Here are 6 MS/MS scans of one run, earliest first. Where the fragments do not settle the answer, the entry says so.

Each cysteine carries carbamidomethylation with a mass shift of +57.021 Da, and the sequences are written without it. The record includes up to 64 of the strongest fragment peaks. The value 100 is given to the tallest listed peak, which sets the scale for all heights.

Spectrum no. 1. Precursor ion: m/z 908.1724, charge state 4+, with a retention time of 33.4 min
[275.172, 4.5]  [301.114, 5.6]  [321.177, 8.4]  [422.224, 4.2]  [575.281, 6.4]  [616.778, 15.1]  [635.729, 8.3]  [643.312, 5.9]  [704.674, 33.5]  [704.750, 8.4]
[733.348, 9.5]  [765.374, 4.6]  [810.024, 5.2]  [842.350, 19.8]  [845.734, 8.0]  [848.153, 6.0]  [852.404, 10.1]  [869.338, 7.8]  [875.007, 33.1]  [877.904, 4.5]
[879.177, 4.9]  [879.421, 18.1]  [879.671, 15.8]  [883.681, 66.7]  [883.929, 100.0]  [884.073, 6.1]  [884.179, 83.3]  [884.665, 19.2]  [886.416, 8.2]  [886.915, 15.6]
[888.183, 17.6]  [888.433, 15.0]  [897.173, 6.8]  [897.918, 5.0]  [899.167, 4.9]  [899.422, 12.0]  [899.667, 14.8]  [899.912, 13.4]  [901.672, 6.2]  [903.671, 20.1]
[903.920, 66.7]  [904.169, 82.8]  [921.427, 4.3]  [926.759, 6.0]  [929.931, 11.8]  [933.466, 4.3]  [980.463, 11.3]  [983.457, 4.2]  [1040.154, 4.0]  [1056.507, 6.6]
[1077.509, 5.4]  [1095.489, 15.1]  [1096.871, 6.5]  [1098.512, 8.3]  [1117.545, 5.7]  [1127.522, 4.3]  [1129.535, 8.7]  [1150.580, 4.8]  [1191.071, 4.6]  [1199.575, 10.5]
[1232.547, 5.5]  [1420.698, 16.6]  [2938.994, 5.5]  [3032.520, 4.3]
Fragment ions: 301.114 b3; 321.177 y3; 422.224 y4; 575.281 b12-NH3++; 616.778 y11++; 643.312 y17+++; 704.674 y19+++; 765.374 y7; 845.734 b24+++; 852.404 y8; 877.904 y16-NH3++; 883.681 parent-H3PO4++++; 883.929 parent-H3PO4++++ iso1; 884.073 b25+++; 884.179 parent-H3PO4++++ iso2; 886.416 y16++; 886.915 y16++ iso1; 903.671 parent-H2O++++; 903.920 parent-NH3++++; 904.169 parent-NH3++++ iso1; 921.427 b18-NH3++; 926.759 b26+++; 929.931 b18++; 980.463 y9; 1056.507 y19++; 1077.509 y30+++; 1095.489 y10; 1129.535 y32+++; 1150.580 b23-H3PO4++; 1199.575 b23++; 1232.547 y11; 1420.698 b15-H3PO4
Rank 1: NEGVIRPNGGTAGNT(ph)PSRPINSQHDQSTNQTSSK
How sure: 55%
Other candidates: NEGVIRPNGGT(ph)AGNTPSRPINSQHDQSTNQTSSK, 35%

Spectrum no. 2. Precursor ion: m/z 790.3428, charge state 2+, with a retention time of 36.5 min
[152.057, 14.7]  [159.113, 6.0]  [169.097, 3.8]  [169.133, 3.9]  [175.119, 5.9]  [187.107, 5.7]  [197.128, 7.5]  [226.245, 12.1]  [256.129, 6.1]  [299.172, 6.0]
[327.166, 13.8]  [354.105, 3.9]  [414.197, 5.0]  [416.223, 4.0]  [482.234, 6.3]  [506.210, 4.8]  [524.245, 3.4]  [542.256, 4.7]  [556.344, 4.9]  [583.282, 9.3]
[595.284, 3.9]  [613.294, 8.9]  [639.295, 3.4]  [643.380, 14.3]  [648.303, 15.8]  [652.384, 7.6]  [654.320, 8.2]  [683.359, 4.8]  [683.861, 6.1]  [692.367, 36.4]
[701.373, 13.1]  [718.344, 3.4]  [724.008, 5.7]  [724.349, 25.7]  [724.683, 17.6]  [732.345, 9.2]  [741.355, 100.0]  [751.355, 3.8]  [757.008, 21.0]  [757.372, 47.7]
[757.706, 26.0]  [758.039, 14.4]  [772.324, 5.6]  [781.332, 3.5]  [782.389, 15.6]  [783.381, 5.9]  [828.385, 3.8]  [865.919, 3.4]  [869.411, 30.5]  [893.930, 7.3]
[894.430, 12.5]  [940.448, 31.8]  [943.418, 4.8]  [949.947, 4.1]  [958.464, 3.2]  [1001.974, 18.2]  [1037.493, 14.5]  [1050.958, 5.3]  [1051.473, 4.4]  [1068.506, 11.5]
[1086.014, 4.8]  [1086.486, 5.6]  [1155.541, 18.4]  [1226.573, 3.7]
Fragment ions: 159.113 a2; 169.097 b2-H2O; 175.119 y1; 187.107 b2; 256.129 b3-H3PO4; 327.166 b4-H3PO4; 354.105 b3; 414.197 b5-H3PO4; 482.234 y4; 542.256 b6-H3PO4; 583.282 y5; 613.294 b7-H3PO4; 648.303 y14-H3PO4++; 654.320 y6; 741.355 parent-H3PO4++; 781.332 parent-H2O++; 828.385 b10-H3PO4; 869.411 y9; 940.448 y10; 1051.473 y11-NH3; 1068.506 y11; 1155.541 y12; 1226.573 y13
Rank 1: SVS(ph)ASQASGAATSGYR
How sure: 95%
Other candidates: none
Bond coverage: 10 of 15

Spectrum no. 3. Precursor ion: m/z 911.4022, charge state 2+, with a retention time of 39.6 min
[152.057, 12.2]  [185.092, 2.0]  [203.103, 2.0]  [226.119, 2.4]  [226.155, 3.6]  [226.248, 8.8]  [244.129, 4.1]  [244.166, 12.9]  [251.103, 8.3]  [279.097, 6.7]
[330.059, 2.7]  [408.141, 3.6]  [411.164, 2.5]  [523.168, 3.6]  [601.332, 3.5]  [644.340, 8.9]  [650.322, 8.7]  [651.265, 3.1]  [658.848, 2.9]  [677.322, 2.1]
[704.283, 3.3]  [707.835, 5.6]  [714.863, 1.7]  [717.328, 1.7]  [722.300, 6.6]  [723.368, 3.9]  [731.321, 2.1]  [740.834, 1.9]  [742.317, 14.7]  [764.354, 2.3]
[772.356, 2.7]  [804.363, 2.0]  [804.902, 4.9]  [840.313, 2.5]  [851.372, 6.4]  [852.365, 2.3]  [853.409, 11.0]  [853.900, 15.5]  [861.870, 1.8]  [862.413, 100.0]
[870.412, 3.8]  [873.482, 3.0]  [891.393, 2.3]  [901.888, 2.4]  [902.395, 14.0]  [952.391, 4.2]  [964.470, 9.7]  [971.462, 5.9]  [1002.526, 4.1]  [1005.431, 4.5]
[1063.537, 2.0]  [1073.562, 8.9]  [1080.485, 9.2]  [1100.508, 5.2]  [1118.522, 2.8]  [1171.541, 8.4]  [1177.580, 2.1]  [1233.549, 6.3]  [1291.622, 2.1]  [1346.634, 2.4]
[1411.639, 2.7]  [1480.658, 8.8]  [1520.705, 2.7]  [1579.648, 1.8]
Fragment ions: 185.092 internal PS; 226.155 y2-H2O; 244.129 internal DK; 244.166 y2; 251.103 a2; 279.097 b2; 408.141 b3; 411.164 y3; 523.168 b4; 601.332 y11-H3PO4++; 644.340 y6-H3PO4; 650.322 y11++; 651.265 b5; 658.848 y12-H3PO4++; 704.283 b6-H2O; 707.835 y12++; 722.300 b6; 723.368 y13-H3PO4++; 740.834 b13-H3PO4++; 742.317 y6; 772.356 y13++; 804.902 y14-H3PO4++; 862.413 parent-H3PO4++; 870.412 y7; 873.482 y8-H3PO4; 902.395 parent-H2O++; 952.391 b8; 971.462 y8; 1002.526 y9-H3PO4; 1073.562 y10-H3PO4; 1080.485 b9; 1100.508 y9; 1171.541 y10; 1411.639 b12; 1480.658 b13-H3PO4
Rank 1: DYEDKAETKPSFS(ph)PK
How sure: 99%
Other candidates: none
Bond coverage: 10 of 14
Likely also present: GDGNDANNVLSSGSEAASR [z=2] - 677.322 y7; 764.354 y8; 964.470 y10; 1063.537 y11; 1177.580 y12; 1291.622 y13

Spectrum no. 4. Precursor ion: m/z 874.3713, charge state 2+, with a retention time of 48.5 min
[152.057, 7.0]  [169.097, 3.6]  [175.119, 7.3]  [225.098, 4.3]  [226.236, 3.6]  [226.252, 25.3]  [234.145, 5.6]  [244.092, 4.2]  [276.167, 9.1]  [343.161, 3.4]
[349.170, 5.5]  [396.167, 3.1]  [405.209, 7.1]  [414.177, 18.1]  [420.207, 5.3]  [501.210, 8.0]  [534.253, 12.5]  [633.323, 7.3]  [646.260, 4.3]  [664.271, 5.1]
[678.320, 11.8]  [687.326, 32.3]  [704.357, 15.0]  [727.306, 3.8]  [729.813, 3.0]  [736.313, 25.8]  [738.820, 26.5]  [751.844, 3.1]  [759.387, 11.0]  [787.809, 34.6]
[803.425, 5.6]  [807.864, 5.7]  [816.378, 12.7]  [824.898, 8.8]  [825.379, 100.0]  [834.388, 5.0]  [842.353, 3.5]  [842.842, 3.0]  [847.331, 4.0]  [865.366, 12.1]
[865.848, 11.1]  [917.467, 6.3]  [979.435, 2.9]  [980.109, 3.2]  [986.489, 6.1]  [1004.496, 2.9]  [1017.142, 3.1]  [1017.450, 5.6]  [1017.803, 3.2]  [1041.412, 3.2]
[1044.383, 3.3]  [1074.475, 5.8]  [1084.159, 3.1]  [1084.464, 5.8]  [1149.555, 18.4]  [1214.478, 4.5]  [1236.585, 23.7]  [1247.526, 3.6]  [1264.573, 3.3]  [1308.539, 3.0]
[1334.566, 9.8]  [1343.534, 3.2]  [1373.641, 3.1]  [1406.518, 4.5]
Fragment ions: 175.119 y1; 225.098 internal HS; 276.167 y2; 396.167 b3-H2O; 405.209 y3; 414.177 b3; 501.210 b4; 534.253 y4; 633.323 y5; 646.260 b5-H2O; 664.271 b5; 687.326 y6-NH3; 704.357 y6; 727.306 y12-H2O++; 736.313 y12++; 751.844 y13-H3PO4++; 803.425 y7; 825.379 parent-H3PO4++; 847.331 b7-H3PO4; 865.366 parent-H2O++; 865.848 parent-NH3++; 917.467 y8; 986.489 y9-H3PO4; 1017.450 b9-H3PO4; 1044.383 b8; 1084.464 y9; 1149.555 y10-H3PO4; 1214.478 b10; 1236.585 y11-H3PO4; 1247.526 y10; 1334.566 y11; 1343.534 b11; 1373.641 y12-H3PO4
Rank 1: FEHSYS(ph)NVAVEETR
How sure: 99%
Other candidates: none
Bond coverage: 12 of 13

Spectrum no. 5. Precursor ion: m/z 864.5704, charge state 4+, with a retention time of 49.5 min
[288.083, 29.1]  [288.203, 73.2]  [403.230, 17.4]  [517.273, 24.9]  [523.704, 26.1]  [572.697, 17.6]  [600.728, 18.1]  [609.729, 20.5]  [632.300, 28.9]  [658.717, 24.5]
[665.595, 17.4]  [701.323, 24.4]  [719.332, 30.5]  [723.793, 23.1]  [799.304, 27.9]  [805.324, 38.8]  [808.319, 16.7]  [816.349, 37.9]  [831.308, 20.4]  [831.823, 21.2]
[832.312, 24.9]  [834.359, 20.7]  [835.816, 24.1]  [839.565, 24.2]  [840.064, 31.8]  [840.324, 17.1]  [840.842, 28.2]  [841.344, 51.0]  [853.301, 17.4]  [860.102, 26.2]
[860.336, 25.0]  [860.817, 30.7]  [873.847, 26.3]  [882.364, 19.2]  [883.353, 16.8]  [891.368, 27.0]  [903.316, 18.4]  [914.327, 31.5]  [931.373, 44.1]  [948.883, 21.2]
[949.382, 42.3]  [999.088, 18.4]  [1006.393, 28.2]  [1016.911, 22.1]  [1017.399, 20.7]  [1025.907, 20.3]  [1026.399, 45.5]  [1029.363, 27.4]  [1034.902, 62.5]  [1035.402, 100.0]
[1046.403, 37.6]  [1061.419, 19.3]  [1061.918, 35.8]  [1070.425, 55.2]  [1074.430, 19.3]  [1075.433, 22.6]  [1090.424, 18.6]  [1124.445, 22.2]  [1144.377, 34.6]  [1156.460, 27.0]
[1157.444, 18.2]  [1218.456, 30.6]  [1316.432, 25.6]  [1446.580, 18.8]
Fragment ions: 288.083 internal DDG; 288.203 y2; 403.230 y3; 517.273 y4; 523.704 y9-H3PO4++; 572.697 y9++; 609.729 y11-H3PO4++; 632.300 y5; 658.717 y11++; 701.323 y6-H3PO4; 723.793 b12++; 799.304 y6; 805.324 b13++; 816.349 y7-H3PO4; 835.816 y29++++; 840.842 b14++; 841.344 b7-H2O; 882.364 b15-H2O++; 891.368 b15++; 914.327 y7; 931.373 y8-H3PO4; 948.883 b16++; 949.382 b16++ iso1; 1006.393 b17++; 1025.907 b18-H2O++; 1026.399 b18-NH3++; 1029.363 y8; 1034.902 b18++; 1035.402 b18++ iso1; 1046.403 y9-H3PO4; 1061.419 b19-H2O++; 1061.918 b19-NH3++; 1070.425 b19++; 1090.424 b20-NH3++; 1144.377 y9; 1218.456 y11-H3PO4; 1316.432 y11; 1446.580 b12
Rank 1: DIESHYNKDNDDYATDDGAGDDDDS(ph)DNDLR
How sure: 99%
Other candidates: none
Bond coverage: 17 of 29
Protein: Monosaccharide-sensing protein 1 (MSSP1, Q96290)

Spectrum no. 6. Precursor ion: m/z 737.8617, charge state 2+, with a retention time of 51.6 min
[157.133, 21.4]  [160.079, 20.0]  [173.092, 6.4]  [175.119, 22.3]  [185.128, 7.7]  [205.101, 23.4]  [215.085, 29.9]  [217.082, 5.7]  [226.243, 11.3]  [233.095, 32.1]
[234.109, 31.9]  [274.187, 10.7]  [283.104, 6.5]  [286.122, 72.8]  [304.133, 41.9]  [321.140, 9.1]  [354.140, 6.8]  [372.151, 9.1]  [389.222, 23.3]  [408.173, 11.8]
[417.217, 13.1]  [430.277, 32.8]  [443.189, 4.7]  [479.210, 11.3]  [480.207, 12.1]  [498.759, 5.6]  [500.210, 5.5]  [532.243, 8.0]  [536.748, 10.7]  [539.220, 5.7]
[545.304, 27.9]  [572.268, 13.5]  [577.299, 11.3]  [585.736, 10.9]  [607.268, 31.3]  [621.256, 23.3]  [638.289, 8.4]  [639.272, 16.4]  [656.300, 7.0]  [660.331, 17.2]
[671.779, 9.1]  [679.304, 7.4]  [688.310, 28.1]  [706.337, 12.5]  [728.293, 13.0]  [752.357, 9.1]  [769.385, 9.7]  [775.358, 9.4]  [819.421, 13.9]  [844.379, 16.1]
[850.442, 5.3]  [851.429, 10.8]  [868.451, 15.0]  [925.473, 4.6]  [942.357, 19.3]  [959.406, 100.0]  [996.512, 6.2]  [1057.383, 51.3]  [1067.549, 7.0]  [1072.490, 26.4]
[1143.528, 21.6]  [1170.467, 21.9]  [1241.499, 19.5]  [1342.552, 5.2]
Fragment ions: 217.082 y2-NH3; 234.109 y2; 283.104 b3-H2O; 321.140 y3; 354.140 b4-H2O; 372.151 b4; 408.173 y4; 479.210 y5; 500.210 b5; 539.220 b6-H2O; 607.268 y7; 638.289 b7-H2O; 639.272 b7-NH3; 656.300 b7; 706.337 y8; 752.357 b8-NH3; 769.385 b8; 819.421 y9; 850.442 b9-H2O; 851.429 b9-NH3; 868.451 b9; 925.473 b10; 996.512 b11; 1067.549 b12
Rank 1: EGNAQGVLVGAASSSQ
How sure: 99%
Other candidates: none
Bond coverage: 10 of 15
Protein: Prefoldin subunit 2 (PFD2, Q9LJ98)

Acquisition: Taxonomy: Arabidopsis thaliana. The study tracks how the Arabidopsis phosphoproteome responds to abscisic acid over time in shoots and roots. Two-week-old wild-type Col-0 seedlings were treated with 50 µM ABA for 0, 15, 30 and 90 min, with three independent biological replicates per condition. Sample conditions: strain: Col-0; genotype: wild type; material: root; treatment: abscisic acid (ABA); dose: 50 µM; time: 0 min; extract: phosphopeptide enrichment (HAMMOC). Protease used: trypsin. The measurements used Q Exactive as the mass spectrometer and HCD for fragmentation.